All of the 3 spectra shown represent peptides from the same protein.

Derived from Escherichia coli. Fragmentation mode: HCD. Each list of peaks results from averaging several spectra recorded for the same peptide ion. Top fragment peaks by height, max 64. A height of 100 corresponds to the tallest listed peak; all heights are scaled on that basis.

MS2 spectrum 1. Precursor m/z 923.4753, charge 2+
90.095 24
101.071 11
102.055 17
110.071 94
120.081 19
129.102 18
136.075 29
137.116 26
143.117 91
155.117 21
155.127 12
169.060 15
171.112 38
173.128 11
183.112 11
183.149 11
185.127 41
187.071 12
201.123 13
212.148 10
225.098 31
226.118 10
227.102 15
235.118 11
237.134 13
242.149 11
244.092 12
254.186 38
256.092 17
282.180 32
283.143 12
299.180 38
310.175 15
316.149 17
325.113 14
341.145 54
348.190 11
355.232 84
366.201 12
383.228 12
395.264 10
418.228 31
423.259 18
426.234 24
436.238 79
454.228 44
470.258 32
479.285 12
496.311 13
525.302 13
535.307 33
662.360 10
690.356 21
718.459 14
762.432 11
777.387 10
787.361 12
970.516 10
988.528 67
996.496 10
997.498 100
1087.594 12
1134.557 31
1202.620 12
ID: GIEGSSLDVPENIVHSGK(+8.01) - 0.99
Peak identities: 110.07 immonium H | 143.12 a2 | 436.24 y4 | 988.53 y9 | 341.15 int. PEN | 454.23 int. PENI | 171.11 b2 | 299.18 y3 | 535.31 y5 | 418.23 y4-H2O | 137.12 y1-H2O | 690.36 int. PENIVH | 102.06 immonium E | 316.15 int. SLD | 1087.59 y10 | 1202.62 y11 | 155.13 y1 | 762.43 y7 | 970.52 y9-H2O | 212.15 y2

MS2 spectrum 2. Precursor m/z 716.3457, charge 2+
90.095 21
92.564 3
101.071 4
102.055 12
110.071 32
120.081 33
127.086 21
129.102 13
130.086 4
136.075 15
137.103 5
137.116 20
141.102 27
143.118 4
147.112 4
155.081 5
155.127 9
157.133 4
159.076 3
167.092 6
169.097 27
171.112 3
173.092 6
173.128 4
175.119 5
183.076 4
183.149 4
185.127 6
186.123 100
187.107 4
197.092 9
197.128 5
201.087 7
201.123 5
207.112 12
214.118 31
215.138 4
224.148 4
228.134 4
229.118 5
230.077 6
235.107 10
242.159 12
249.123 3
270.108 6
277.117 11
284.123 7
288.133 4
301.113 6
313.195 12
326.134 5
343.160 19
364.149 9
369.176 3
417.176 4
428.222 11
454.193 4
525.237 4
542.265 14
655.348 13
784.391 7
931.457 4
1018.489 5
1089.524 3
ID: NVEASFELNDASK(+8.01) - 0.99
Peak identities: 186.12 a2 | 120.08 immonium F | 214.12 b2 | 137.12 y1-H2O | 343.16 b3 | 542.27 y5 | 655.35 y6 | 207.11 int. SF-CO | 313.20 y3 | 242.16 y2 | 102.06 immonium E | 277.12 int. FE | 428.22 y4 | 235.11 int. SF | 197.09 b2-NH3 | 364.15 int. SFE | 155.13 y1 | 784.39 y7 | 201.09 int. EA | 230.08 int. ND | 173.09 int. EA-CO | 301.11 int. NDA | 201.12 int. VE-CO | 326.13 b3-NH3 | 1018.49 y9 | 229.12 int. VE | 183.08 int. EA-H2O | 931.46 y8 | 525.24 y5-NH3 | 224.15 y2-H2O | 228.13 int. LN | 249.12 int. FE-CO | 159.08 int. AS | 1089.52 y10

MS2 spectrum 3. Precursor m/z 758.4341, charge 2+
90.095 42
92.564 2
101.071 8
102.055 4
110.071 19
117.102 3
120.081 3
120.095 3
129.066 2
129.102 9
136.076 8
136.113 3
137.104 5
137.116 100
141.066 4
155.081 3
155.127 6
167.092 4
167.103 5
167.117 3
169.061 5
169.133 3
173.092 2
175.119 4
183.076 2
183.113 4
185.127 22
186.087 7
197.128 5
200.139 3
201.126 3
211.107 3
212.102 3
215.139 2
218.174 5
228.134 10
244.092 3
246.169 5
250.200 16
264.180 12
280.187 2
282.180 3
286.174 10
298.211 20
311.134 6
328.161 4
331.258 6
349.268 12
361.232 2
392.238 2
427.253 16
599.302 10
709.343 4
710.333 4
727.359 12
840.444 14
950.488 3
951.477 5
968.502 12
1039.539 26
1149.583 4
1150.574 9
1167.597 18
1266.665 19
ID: LK(+8.01)VQAQIQGDEIR(+10.01) - 0.99
Peak identities: 1039.54 y9 | 185.13 y1 | 298.21 y2 | 1266.67 y11 | 1167.60 y10 | 250.20 b2 | 427.25 y3 | 840.44 y7 | 727.36 y6 | 968.50 y8 | 349.27 b3 | 228.13 int. VQ | 599.30 y5 | 1150.57 y10-NH3 | 101.07 immonium Q | 186.09 int. QG | 331.26 b3-H2O | 951.48 y8-NH3 | 1149.58 y10-H2O | 710.33 y6-NH3 | 328.16 int. QAQ | 709.34 y6-H2O | 102.06 immonium E | 200.14 int. VQ-CO | 167.12 y1-H2O | 950.49 y8-H2O

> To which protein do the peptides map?
Nucleotide-binding protein YajQ (yajQ, P0A8E7).

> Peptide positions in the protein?
NVEASFELNDASK (34-46), GIEGSSLDVPENIVHSGK (73-90), LKVQAQIQGDEIR (119-131).

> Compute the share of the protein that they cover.
27% coverage, from 44 of 163 residues.